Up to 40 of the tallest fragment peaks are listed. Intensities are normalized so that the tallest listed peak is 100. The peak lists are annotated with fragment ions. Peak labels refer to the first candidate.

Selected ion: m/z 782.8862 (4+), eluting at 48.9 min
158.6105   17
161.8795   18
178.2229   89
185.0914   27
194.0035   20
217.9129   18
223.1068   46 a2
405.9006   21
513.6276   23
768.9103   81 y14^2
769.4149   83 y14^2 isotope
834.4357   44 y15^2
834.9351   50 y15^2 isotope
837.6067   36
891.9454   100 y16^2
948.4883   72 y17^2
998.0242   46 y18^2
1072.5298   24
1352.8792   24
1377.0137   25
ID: SYGDNAQNGGGLVIDMPALNRIHSIDSGTR (prob. 60%); anything else (prob. 40%)
Measured neutral mass: 3127.516 Da

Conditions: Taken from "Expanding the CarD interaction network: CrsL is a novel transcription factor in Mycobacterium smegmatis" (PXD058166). Organism: Mycolicibacterium smegmatis. Experimental condition: material: cells; genotype: wild type (untagged); time: exponential phase (6 h); medium: Middlebrook 7H9 with 0.2% glycerol and 0.05% Tween 80; extract: anti-FLAG immunoprecipitation eluate. Enzyme: trypsin. The measurements used Orbitrap Fusion Lumos as the mass spectrometer and HCD for fragmentation.